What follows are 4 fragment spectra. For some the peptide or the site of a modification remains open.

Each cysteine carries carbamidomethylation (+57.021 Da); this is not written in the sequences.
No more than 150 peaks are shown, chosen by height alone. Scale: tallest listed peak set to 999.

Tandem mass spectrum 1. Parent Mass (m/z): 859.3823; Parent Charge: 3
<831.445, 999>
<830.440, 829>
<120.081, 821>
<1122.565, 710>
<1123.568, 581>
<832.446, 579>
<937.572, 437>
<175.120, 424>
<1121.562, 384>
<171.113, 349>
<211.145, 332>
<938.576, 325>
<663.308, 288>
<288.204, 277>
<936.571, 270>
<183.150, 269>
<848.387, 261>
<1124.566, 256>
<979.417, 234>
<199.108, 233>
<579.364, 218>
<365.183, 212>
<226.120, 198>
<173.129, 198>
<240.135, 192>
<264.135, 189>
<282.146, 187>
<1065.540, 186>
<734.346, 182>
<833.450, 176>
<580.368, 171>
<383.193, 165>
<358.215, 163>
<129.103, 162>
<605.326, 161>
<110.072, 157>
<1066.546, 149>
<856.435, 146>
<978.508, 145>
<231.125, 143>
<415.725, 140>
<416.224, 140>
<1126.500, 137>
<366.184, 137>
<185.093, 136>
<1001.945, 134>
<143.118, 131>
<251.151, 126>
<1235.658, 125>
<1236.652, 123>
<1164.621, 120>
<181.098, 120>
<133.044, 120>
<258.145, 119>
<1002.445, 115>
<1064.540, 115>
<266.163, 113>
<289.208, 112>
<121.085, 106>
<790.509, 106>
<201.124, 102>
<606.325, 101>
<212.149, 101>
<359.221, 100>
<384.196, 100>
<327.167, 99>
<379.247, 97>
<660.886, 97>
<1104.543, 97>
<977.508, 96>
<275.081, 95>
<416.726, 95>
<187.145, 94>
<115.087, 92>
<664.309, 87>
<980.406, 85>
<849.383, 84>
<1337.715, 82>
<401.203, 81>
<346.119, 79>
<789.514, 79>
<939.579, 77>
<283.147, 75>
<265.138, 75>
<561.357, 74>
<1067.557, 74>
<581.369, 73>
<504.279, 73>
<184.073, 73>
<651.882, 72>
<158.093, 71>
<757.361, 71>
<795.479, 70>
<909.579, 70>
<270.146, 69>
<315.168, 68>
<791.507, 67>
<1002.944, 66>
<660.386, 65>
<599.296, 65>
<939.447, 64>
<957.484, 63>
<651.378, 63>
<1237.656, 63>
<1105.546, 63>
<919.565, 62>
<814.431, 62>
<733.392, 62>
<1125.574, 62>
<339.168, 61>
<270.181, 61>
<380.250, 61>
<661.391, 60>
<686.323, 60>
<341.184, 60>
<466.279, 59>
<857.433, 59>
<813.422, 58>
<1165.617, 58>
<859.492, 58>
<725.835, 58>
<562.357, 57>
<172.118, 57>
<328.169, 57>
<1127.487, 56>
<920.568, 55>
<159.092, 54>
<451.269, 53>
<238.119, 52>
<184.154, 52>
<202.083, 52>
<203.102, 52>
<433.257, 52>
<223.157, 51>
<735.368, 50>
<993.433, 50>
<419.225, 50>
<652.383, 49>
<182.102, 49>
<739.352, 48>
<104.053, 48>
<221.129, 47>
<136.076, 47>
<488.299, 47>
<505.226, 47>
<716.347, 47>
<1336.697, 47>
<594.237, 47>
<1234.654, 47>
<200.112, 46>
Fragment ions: 175.120 [y1 +R]; 663.308 [y6]; 734.346 [y7 +A]; 848.387 [y8 +N]; 1126.500 [y10 +FM]; 202.083 [b2 +NS]; 315.168 [b3 +I]; 599.296 [b5 +FH]; 686.323 [b6 +S]; 757.361 [b7 +A]; 856.435 [b8 +V]; 957.484 [b9 +T]; 1104.543 [b10 +F]; 725.835 [b13^2+ +CN[Deamidated]A]; 158.093 [y1-17]; 184.073 [b2-18]; 739.352 [b7-18]; 240.135 [internal SAV-18]; 258.145 [internal SAV]; 104.053 [M immonium]; 110.072 [H immonium]; 120.081 [F immonium]; 133.044 [C(cam) immonium]; 121.085 [F immonium M+1]; 664.309 [y6 M+1]; 849.383 [y8 M+1]; 857.433 [b8 M+1]; 1105.546 [b10 M+1]
First choice: NSIFHSAVTFCN[Deamidated]AFMNAGTTNDR
Confidence: 0.75
Also possible: NSIFHSAVTFCNAFMNAGTTNDR via the M+1 peak, 0.15
Deamidation and a 13C precursor both add about 1 Da.

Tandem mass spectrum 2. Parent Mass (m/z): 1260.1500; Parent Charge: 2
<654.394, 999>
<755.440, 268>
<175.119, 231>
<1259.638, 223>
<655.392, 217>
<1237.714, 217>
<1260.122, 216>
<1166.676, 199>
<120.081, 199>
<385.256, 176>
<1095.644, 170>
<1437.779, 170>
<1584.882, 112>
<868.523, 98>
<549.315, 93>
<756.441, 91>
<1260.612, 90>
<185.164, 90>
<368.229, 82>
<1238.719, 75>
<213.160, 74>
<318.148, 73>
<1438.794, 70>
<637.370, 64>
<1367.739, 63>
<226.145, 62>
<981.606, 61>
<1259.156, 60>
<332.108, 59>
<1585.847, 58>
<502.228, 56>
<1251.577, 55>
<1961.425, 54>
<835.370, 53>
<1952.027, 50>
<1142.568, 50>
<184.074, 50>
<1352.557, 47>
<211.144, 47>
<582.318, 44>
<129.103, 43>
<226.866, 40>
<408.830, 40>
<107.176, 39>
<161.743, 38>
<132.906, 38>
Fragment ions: 175.119 [y1 +R]; 385.256 [y3 +PI]; 654.394 [y6 +PTA]; 755.440 [y7 +T]; 868.523 [y8 +L]; 981.606 [y9 +L]; 1095.644 [y10 +N]; 1166.676 [y11 +A]; 1237.714 [y12 +A]; 1437.779 [y14 +AE]; 1584.882 [y15 +F]; 213.160 [b2 +VL]; 368.229 [y3-17]; 637.370 [y6-17]; 185.164 [a2]; 211.144 [internal PI]; 332.108 [internal SDE]; 120.081 [F immonium]; 655.392 [y6 M+1]; 756.441 [y7 M+1]; 1238.719 [y12 M+1]; 1438.794 [y14 M+1]
First choice: VLGFSDEWFAEAANLLTPTAPIR via the M+1 peak
Confidence: 0.99
Modified residues: none
Intensity explained: 70%
Bonds covered: 12 of 22
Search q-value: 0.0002
Order not fixed by the main ion series: V1-L2, G3-W8, A10-E11, P18-A20, P21-I22

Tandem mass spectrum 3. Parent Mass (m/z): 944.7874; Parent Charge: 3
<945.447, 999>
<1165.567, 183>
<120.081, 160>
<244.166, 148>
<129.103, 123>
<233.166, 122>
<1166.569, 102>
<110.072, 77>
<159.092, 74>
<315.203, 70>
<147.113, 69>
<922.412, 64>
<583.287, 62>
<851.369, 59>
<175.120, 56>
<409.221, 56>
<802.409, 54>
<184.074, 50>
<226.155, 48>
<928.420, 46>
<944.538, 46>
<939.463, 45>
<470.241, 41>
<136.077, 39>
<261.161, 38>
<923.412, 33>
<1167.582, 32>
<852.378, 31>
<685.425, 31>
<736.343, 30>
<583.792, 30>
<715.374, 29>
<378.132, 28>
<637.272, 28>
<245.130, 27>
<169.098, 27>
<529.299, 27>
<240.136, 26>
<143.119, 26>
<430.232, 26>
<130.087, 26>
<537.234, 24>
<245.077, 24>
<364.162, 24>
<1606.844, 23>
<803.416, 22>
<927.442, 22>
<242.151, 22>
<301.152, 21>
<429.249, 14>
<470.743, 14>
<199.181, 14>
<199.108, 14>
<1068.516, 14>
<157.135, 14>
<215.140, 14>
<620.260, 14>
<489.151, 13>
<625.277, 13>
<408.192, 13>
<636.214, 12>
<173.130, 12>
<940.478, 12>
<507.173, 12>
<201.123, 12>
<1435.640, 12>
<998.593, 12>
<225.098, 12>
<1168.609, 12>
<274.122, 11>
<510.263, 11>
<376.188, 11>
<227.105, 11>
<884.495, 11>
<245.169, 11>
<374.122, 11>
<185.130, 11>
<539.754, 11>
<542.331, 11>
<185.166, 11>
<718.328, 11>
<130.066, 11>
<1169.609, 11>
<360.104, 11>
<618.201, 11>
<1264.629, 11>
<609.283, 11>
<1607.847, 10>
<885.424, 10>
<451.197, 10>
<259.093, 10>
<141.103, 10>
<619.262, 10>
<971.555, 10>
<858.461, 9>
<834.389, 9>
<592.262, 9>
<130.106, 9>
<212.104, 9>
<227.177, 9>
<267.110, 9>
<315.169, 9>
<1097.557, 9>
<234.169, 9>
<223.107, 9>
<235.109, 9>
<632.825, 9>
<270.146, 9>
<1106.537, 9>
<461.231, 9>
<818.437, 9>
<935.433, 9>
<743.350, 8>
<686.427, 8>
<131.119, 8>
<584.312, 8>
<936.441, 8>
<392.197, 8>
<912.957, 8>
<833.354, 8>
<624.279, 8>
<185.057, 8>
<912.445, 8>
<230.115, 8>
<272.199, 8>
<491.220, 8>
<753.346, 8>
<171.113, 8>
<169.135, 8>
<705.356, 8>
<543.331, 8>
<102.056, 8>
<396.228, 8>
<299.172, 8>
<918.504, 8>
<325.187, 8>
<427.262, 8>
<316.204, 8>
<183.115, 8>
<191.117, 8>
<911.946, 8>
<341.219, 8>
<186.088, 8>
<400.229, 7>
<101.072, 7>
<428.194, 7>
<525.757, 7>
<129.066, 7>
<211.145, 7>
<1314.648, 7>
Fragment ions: 147.113 [y1 +K]; 244.166 [y2 +P]; 315.203 [y3 +A]; 430.232 [y4 +D]; 529.299 [y5 +V]; 715.374 [y6 +W]; 802.409 [y7 +S]; 939.463 [y8 +H]; 470.241 [y8^2+]; 1068.516 [y9 +E]; 1165.567 [y10 +P]; 583.287 [y10^2+]; 1264.629 [y11 +V]; 632.825 [y11^2+]; 1606.844 [y15]; 261.161 [b2 +IF]; 376.188 [b3 +D]; 491.220 [b4 +D]; 620.260 [b5 +E]; 129.103 [y1-18]; 130.087 [y1-17]; 226.155 [y2-18]; 461.231 [y8-18^2+]; 525.757 [y9-18^2+]; 1097.557 [y20-17^2+]; 1435.640 [b13-18]; 718.328 [b13-18^2+]; 233.166 [a2]; 592.262 [a5]; 101.072 [internal AG-28]; 129.066 [internal AG]; 141.103 [internal AP-28]; 169.098 [internal AP]; 199.108 [internal PE-28]; 212.104 [internal GAT-18]; 215.140 [internal TL]; 225.098 [internal HS]; 227.105 [internal PE]; 230.115 [internal GAT]; 245.077 [internal DE]; 259.093 [internal EE]; 267.110 [internal EH]; 274.122 [internal SW]; 301.152 [internal AGAT]; 360.104 [internal DDE]; 364.162 [internal PEH]; 374.122 [internal DEE]; 378.132 [internal FDD]; 451.197 [internal PEHS]; 489.151 [internal DDEE]; 507.173 [internal FDDE]; 637.272 [internal PEHSW]; 736.343 [internal PEHSWV]; 102.056 [E immonium]; 110.072 [H immonium]; 120.081 [F immonium]; 159.092 [W immonium]; 130.106 [y1-18 M+1]; 234.169 [a2 M+1]; 245.169 [y2 M+1]; 316.204 [y3 M+1]; 470.743 [y8^2+ M+1]; 583.792 [y10^2+ M+1]; 803.416 [y7 M+1]; 1166.569 [y10 M+1]; 1167.582 [y10 M+2]; 1607.847 [y15 M+1]
First choice: IFDDEEFEKAGATLVPEHSWVDAPK via the M+2 peak
Confidence: 0.99
Modified residues: none
Intensity explained: 49%
Bonds covered: 16 of 24
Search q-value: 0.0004
Order not fixed by the main ion series: I1-F2, E6-A10, G11-L14

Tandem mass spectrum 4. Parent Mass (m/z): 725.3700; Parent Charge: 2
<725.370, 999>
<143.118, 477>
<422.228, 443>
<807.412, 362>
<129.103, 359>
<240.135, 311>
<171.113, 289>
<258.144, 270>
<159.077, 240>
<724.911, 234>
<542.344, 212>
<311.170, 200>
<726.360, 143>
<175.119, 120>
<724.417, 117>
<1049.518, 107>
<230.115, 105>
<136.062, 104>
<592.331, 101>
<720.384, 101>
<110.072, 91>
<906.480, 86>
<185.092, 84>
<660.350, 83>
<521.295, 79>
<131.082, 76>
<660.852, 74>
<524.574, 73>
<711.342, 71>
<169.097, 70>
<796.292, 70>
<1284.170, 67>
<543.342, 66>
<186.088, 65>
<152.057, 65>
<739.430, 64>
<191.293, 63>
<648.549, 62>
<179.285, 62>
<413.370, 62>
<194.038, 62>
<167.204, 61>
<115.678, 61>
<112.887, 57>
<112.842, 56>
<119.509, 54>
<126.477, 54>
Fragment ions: 422.228 [y4]; 521.295 [y5 +V]; 592.331 [y6 +A]; 720.384 [y7 +Q]; 807.412 [y8 +S]; 1049.518 [y10 +NQ]; 171.113 [b2 +AV]; 258.144 [b3 +S]; 129.103 [y1-18]; 240.135 [b3-18]; 311.170 [b4-18]; 711.342 [b8-18]; 143.118 [a2]; 131.082 [internal SA-28]; 159.077 [internal SA]; 186.088 [internal AN]; 230.115 [internal SAA]
First choice: AVSAANQSQAVSSTK via the M+1 peak
Confidence: 0.99
Modified residues: none
Intensity explained: 51%
Bonds covered: 8 of 14
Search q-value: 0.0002
Order not fixed by the main ion series: A1-V2, N6-Q7, S12-K15

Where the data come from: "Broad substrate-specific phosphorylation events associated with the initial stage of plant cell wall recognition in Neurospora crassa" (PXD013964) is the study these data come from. The sample derives from Neurospora crassa. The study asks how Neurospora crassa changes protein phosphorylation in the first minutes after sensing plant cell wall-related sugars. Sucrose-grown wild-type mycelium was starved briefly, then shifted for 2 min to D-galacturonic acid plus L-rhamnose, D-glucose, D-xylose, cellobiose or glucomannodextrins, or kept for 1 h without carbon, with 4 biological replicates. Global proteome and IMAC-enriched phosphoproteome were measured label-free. Sample conditions: strain: FGSC 2489; genotype: wild type; medium: Vogel's salts, pre-grown on 2% sucrose; treatment: D-xylose; dose: 2 mM; time: 2 minute. Proteolysis: trypsin. Source instrument: Q Exactive.